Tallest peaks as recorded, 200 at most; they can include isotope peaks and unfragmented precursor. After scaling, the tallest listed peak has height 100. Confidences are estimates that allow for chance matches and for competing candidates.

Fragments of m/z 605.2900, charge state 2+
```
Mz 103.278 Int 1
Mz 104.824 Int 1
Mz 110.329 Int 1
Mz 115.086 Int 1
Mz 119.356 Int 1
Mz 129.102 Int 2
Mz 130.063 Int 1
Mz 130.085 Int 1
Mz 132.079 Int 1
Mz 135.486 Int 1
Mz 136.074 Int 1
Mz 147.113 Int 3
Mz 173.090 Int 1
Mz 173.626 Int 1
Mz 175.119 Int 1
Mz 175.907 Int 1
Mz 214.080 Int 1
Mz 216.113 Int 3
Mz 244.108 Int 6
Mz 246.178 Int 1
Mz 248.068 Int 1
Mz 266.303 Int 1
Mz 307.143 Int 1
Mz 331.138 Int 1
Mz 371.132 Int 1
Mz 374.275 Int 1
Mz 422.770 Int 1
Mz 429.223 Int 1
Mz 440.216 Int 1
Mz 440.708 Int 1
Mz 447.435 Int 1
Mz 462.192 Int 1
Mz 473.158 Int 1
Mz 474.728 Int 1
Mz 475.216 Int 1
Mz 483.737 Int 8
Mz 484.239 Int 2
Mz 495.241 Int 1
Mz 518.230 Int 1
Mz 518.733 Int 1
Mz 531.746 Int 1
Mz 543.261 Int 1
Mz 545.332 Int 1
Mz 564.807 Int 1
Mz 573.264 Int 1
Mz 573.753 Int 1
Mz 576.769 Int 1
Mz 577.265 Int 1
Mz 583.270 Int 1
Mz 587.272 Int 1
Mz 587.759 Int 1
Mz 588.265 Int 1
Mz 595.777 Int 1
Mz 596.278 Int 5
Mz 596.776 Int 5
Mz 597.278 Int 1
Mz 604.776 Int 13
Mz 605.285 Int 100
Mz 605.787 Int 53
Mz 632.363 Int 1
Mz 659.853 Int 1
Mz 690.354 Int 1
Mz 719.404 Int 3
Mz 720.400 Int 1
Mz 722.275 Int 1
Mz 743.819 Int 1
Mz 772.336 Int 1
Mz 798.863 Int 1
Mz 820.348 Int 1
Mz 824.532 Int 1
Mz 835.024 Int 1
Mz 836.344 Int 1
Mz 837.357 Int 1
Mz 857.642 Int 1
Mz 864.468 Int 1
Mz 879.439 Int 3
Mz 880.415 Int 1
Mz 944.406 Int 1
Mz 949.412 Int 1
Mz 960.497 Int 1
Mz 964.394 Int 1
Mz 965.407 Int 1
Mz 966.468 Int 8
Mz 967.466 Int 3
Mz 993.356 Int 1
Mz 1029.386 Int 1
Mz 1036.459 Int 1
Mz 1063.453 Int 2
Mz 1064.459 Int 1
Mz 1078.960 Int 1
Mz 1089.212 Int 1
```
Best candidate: GWSC(+57.02)SSGNKVK [99%]
Modifications: carbamidomethylation on C4
Chemical formula: C50H80N16O17S
Calculated monoisotopic mass: 1208.5608 Da
Intensity explained: 83%
Bond coverage: 9 of 10
Measured neutral mass: 1208.565 Da
What each peak is: 129.102: y1-H2O; 130.085: y1-NH3; 147.113: y1; 216.113: a2; 244.108: b2; 246.178: y2; 248.068: int(SC(+57.02)); 331.138: b3; 374.275: y3; 440.216: y8 2+; 473.158: b4-H2O; 474.728: y9-H2O 2+; 475.216: y9-NH3 2+; 483.737: y9 2+; 484.239: y9 2+ isotope; 545.332: y5; 576.769: y10 2+; 596.278: precursor-H2O 2+; 596.776: precursor-NH3 2+; 597.278: precursor-NH3 2+ isotope; 605.285: precursor 2+; 605.787: precursor 2+ isotope; 632.363: y6; 719.404: y7; 879.439: y8; 964.394: b9; 966.468: y9; 967.466: y9 isotope; 1063.453: b10; 1064.459: b10 isotope

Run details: Conditions of this sample: run type: standard. Note that fragmentation was by HCD. No biological sample was used; the peptides were synthesised.